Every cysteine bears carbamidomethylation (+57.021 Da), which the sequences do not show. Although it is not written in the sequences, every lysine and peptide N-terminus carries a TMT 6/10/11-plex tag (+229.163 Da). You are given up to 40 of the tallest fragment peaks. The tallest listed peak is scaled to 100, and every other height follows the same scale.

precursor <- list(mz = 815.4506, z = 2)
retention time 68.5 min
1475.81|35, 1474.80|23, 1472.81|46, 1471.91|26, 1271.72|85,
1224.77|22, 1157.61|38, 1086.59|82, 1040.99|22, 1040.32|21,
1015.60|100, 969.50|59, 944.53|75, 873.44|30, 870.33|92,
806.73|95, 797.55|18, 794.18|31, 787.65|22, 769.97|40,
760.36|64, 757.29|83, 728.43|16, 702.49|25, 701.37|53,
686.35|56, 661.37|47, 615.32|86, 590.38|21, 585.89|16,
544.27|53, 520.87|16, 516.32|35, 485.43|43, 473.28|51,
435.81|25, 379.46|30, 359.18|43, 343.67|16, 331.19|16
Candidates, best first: {"ENAAAALVALACAR": "confident, 99%"}
Chemical formula: C66[13C]4H121N20[15N]O21S
Calculated monoisotopic mass: 1628.8871 Da
Precursor mass error: -0.3 ppm
Share of listed intensity explained: 70%
Cleavages seen: 10 of 13
Neutral mass: 1628.887 Da
Ion assignments: a1 331.19; b1 359.18; b2 473.28; a3 516.32; b3 544.27; y5 590.38; b4 615.32; y6 661.37; b5 686.35; b6 757.29; y7 760.36; p-H2O(2+) 806.73; b7 870.33; y8 873.44; y9 944.53; b8 969.50; y10 1015.60; y11 1086.59; y12 1157.61; b11 1224.77; y13 1271.72

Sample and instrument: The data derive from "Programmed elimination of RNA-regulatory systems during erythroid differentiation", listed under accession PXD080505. Species listed for the study: Homo sapiens and Mus musculus. Sample conditions: material: sorted blood reticulocytes; method: TMT multiplexed, SPS-MS3 with FAIMS; fraction: BPRP fraction 02. enzyme=trypsin. The technique used to fragment the peptides was CID. Expect fragment mass errors of up to 0.5 m/z.